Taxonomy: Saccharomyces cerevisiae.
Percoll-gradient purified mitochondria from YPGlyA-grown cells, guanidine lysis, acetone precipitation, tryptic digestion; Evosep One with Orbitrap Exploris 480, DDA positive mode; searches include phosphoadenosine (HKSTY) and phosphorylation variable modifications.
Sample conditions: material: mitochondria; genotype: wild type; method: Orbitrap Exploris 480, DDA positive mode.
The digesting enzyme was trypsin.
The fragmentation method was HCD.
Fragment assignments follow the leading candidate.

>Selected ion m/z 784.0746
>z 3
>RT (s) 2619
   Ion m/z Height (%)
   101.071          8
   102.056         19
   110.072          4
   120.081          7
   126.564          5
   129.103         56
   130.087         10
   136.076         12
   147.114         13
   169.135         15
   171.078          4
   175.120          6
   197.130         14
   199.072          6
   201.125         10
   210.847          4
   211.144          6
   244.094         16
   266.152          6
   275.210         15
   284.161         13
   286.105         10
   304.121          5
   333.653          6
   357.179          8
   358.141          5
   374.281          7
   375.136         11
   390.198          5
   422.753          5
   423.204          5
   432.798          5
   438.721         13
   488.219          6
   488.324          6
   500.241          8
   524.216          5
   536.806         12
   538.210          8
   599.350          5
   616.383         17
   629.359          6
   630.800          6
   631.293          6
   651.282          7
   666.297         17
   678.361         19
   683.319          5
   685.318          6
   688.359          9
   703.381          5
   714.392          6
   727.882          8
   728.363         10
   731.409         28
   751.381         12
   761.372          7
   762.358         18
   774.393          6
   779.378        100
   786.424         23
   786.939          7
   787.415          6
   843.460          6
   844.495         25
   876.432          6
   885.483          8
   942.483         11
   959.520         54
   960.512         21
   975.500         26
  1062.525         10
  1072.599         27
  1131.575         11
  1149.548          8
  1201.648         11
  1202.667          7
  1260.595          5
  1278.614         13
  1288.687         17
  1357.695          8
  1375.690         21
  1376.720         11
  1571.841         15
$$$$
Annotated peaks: immonium Q 101.071, immonium E 102.056, y1-18 129.103, y1-17 130.087, immonium Y 136.076, y1 147.114, int(PV-28) 169.135, int(PV) 197.130, int(LP) 211.144, int(DQ) 244.094, int(PVS-18) 266.152, y2 275.210, int(PVS) 284.161, b5^2+ 333.653, int(DQL) 357.179, int(DQN) 358.141, y3 374.281, int(MDQ) 375.136, b6^2+ 390.198, y7^2+ 422.753, b3 423.204, b7^2+ 438.721, int(MDQL) 488.219, y4 488.324, int(PVSSE) 500.241, y9^2+ 536.806, y5-17 599.350, y5 616.383, b11-18^2+ 630.800, b11-17^2+ 631.293, b5 666.297, y12^2+ 688.359, y6-17 714.392, y6 731.409, a6 751.381, b6-18 761.372, b6-17 762.358, b6 779.378, y14^2+ 786.424, y7 844.495, b7 876.432, y8-17 942.483, y8 959.520, b8 975.500, b9 1062.525, y9 1072.599, b10-18 1131.575, y10 1201.648, b11-18 1260.595, b11 1278.614, y11 1288.687, y12-18 1357.695, y14 1571.841
Possible identities:
1. KYMDQLPVSSELDIDQNVKK, 99%
Calculated mass: 2349.1886 Da | Error: +5.7 ppm | Explained intensity: 76% | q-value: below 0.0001 | Source protein: Altered inheritance of mitochondria protein 41, mitochondrial (AIM41, Q12032) | Residues: 114-133 | Organism: Saccharomyces cerevisiae | Order not fixed by the main ion series: K1-M3, D4-Q5